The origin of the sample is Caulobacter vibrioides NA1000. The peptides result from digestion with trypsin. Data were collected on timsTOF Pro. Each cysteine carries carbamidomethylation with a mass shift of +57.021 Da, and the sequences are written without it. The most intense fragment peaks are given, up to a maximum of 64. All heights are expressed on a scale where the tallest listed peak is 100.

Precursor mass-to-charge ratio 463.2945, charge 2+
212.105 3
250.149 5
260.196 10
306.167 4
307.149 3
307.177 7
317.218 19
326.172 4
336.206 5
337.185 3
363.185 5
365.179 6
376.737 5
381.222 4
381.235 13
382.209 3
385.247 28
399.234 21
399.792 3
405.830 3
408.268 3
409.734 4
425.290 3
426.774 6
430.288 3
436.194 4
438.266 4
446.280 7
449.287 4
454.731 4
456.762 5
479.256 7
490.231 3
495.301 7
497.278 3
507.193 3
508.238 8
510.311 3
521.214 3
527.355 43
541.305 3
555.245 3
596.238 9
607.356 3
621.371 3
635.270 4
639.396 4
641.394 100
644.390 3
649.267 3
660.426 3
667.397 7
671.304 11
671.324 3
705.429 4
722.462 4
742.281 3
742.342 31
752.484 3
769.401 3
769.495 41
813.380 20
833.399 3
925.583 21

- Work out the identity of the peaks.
  260.196 = y2; 317.218 = y3; 376.737 = y7-17^2; 381.222 = b4-18; 381.235 = b8-18^2; 382.209 = b4-17; 385.247 = y7^2; 399.234 = b4; 479.256 = b5-17; 527.355 = y5; 641.394 = y6; 769.495 = y7; 925.583 = prec

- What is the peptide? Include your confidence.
  GVKNPIGLK (firm, 99%)
Apparently also in the isolation window: LAAYEMTK, charge 2, m/z 463.74; its peaks: 508.238 = y4; 671.304 = y5; 742.342 = y6; 813.380 = y7